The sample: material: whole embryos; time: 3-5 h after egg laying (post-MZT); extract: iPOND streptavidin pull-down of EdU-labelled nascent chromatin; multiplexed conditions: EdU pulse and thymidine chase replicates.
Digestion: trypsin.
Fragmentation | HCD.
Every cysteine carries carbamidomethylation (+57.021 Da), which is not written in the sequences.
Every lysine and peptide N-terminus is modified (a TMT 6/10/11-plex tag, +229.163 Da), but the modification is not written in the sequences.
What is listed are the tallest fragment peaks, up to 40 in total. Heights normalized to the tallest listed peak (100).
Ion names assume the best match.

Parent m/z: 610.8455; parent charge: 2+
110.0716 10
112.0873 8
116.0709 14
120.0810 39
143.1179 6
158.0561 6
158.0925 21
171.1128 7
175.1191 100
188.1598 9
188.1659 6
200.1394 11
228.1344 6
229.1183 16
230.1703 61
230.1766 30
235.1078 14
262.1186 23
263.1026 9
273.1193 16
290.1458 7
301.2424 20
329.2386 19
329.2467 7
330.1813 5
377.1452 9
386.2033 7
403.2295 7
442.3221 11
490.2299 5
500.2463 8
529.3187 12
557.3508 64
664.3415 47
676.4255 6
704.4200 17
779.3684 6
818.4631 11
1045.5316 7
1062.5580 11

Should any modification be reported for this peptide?
Nope.

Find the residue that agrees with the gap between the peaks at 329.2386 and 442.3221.
Here the gap is 113.0835, a match for leucine or isoleucine (L/I) with its residue mass of 113.0841.

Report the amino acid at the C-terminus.
R = arginine.

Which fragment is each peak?
175.1191 y1, 290.1458 y2, 403.2295 y3, 664.3415 y5, 779.3684 y6, 329.2386 b1, 442.3221 b2, 557.3508 b3, 704.4200 b4, 818.4631 b5, 158.0925 y1-NH3, 273.1193 y2-NH3, 386.2033 y3-NH3, 500.2463 y4-NH3, 301.2424 a1, 676.4255 a4, 200.1394 int(NL-CO), 228.1344 int(NL), 229.1183 int(ID), 235.1078 int(DF-CO), 262.1186 int(FN), 263.1026 int(DF), 377.1452 int(DFN), 490.2299 int(IDFN), 112.0873 imm(R-NH3), 120.0810 imm(F), 230.1703 whole tag

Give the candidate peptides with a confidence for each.
1. VIDFNLDR (prob. 99%)

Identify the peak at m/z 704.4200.
The peak at m/z 704.4200 is b4: the first 4 residues (VIDF), charge 1+.

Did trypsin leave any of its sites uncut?
Zero.

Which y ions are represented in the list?
y1, y2, y3, y5 and y6.

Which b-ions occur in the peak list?
b1, b2, b3, b4 and b5.